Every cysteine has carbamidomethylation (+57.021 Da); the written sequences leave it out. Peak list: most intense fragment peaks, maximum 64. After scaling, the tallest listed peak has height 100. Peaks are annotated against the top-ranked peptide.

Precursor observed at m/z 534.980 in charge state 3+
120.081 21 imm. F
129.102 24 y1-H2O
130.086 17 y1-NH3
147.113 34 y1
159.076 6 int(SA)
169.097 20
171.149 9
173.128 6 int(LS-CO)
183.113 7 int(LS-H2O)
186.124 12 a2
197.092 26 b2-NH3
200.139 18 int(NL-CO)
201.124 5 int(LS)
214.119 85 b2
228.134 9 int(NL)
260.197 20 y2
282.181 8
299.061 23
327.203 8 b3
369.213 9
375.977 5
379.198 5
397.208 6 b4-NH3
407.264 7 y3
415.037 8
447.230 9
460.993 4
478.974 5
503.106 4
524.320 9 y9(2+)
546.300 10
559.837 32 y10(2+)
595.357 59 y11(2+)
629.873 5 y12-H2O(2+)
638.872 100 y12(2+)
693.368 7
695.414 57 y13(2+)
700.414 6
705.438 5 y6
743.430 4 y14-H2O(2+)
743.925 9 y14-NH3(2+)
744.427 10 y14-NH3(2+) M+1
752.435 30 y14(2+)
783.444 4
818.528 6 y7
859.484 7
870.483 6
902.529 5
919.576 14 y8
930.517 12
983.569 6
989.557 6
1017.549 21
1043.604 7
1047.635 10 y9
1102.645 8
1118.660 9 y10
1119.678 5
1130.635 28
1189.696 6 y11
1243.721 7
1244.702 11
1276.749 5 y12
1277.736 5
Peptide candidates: {"VNLSAAQTLRAAFIK": 0.99}
Mods: none
Elemental formula: C72H123N21O20
Calculated mass: 1601.9253 Da
Matched intensity: 72%
Protein match: Programmed cell death protein 10 (PDCD10, Q9BUL8)
Protein positions: 36-50
Neutral mass: 1601.918 Da
Order taken from the database: R10-A12

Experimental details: Sample: Homo sapiens. Proteins were digested with trypsin. Fragmentation | HCD.